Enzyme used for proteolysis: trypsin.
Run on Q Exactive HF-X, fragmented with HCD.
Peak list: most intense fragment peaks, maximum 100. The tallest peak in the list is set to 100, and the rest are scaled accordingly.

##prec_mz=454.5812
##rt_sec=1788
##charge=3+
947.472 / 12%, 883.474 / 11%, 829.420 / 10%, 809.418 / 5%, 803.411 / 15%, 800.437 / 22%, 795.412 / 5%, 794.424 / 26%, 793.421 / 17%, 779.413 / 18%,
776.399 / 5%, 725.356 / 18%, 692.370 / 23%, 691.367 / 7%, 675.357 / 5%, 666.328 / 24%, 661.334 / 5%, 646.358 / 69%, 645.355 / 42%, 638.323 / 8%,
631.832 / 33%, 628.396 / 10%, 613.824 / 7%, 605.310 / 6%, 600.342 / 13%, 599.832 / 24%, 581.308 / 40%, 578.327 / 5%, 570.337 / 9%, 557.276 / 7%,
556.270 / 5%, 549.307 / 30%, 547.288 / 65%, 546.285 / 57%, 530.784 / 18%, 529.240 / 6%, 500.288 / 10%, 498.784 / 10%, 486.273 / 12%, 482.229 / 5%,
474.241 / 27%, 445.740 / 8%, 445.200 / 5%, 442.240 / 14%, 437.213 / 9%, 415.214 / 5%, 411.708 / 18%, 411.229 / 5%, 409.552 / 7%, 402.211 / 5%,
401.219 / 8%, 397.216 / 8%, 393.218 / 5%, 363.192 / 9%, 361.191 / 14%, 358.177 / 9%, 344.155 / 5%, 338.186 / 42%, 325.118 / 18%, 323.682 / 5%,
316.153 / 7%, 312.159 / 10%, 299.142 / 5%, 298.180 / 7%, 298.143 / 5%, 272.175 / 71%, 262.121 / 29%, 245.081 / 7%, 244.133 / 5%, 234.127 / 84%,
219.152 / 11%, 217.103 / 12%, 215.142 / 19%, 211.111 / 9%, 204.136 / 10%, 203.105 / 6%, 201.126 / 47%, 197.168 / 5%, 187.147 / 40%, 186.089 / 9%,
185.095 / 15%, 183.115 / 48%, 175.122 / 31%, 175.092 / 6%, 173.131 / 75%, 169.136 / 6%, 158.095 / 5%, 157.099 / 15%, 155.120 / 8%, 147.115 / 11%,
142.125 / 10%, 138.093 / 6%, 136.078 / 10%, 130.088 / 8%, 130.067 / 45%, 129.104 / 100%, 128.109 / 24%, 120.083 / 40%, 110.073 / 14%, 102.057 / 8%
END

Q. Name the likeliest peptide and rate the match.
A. VTTLM(ox)GDKVEPR, probability 99%

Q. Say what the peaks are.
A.
102.057	immonium E
158.095	y(1)-NH3
173.131	a(2)
175.122	y(1)
183.115	b(2)-H2O
201.126	b(2)
272.175	y(2)
401.219	y(3)
442.240	y(8)-CH4SO^2
474.241	y(8)^2
498.784	y(9)-CH4SO^2
500.288	y(4)
530.784	y(9)^2
549.307	y(10)-CH4SO^2
581.308	y(10)^2
599.832	y(11)-CH4SO^2
631.832	y(11)^2
800.437	y(7)
883.474	y(8)-CH4SO
947.472	y(8)

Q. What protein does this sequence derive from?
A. DNA topoisomerase 4 subunit B (parE, A0ABS7V3Y2, Leuconostoc gelidum), residues 614 to 625; it is shared, with other genes numbering 1.

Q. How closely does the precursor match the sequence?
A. m/z calculated: 454.5746. Resulting error: +14.5 ppm.

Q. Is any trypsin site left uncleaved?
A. 1 (after K8).

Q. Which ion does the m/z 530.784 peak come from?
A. The ion at m/z 530.784 is y(9)^2, corresponding to the last 9 residues (LMGDKVEPR), charge 2+.